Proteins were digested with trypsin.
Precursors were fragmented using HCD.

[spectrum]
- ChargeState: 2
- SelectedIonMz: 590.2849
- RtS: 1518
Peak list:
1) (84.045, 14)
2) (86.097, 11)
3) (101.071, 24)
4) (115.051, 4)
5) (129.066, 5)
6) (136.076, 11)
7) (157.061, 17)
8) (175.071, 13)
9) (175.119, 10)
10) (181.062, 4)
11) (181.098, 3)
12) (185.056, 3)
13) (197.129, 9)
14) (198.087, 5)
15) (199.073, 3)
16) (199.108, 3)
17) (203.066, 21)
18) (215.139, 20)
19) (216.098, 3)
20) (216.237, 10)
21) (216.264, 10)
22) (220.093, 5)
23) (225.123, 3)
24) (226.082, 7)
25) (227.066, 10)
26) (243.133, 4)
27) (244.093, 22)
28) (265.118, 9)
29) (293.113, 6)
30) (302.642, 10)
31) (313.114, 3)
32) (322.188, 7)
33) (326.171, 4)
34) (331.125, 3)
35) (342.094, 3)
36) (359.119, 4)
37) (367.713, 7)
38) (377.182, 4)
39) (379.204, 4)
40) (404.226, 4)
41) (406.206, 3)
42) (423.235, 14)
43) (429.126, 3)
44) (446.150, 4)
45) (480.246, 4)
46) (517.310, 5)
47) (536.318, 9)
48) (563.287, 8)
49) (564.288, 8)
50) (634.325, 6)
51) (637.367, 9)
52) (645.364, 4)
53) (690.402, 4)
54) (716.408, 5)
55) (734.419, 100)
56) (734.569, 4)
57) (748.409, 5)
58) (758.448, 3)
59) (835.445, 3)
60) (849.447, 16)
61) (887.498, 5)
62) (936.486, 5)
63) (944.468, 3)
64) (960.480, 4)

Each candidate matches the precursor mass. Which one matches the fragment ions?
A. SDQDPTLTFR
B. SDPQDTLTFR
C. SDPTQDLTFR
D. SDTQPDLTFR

A = SDQDPTLTFR. Matched b and y ions stand at 11 for A, 6 for B, 6 for C and 7 for D.

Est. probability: 99%
Peak identities: 84.045 = immonium Q-NH3; 86.097 = immonium L/I; 101.071 = immonium Q; 175.071 = a2; 175.119 = y1; 181.098 = PT-H2O internal; 185.056 = b2-H2O; 197.129 = TL-H2O internal; 199.108 = PT internal; 203.066 = b2; 215.139 = TL internal; 216.098 = DQ-CO internal; 244.093 = DQ internal; 313.114 = b3-H2O; 322.188 = y2; 331.125 = b3; 359.119 = DQD internal; 367.713 = y6 2+; 406.206 = y3-NH3; 423.235 = y3; 429.126 = b4-NH3; 446.150 = b4; 536.318 = y4; 637.367 = y5; 716.408 = y6-H2O; 734.419 = y6; 849.447 = y7; 960.480 = y8-NH3